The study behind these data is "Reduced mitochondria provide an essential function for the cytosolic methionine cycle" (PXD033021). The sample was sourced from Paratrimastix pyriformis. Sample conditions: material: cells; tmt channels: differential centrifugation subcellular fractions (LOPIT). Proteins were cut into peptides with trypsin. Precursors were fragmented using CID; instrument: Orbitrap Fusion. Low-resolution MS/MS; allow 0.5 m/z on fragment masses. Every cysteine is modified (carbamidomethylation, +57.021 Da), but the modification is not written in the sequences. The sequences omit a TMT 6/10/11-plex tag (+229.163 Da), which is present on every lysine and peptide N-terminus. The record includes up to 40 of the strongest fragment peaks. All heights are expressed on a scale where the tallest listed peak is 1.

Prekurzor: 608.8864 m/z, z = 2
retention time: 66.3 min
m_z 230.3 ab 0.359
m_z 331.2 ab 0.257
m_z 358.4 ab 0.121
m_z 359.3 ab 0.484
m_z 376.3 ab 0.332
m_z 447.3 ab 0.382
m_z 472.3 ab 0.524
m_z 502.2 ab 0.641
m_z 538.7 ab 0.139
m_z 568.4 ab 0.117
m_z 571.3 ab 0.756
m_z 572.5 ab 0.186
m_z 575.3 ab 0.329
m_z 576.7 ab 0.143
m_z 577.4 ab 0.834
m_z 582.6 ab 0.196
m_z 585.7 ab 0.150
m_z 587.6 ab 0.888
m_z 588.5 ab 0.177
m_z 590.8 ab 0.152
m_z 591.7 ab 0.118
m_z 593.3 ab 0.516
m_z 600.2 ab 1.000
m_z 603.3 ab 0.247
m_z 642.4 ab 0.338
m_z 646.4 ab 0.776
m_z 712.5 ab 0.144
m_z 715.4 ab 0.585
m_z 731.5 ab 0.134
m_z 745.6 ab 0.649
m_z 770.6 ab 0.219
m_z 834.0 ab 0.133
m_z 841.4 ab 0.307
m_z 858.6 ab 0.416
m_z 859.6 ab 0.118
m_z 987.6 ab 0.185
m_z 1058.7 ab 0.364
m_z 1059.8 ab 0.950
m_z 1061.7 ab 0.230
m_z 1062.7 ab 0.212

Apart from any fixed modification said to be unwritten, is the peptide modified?
No, nothing to report.

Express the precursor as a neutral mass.
Neutral mass: 1215.758 Da; formula: (m/z − 1.00728) × 2.

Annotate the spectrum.
331.2  a1+
359.3  b1+
376.3  y1+
447.3  y2+
472.3  b2+
571.3  b3+
572.5  b3+ isotope
600.2  precursor-H2O++
646.4  y4+
745.6  y5+
770.6  b5+
841.4  b6+
858.6  y6+
859.6  y6+ isotope

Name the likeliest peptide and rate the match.
- ELVQAAK: 90%
- ELVAQAK: 5%

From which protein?
Uncharacterized protein (PAPYR_4785, A0ABQ8UJ49), residues 43 to 49.

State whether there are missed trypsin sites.
None were missed.

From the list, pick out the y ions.
y1, y2, y4, y5 and y6.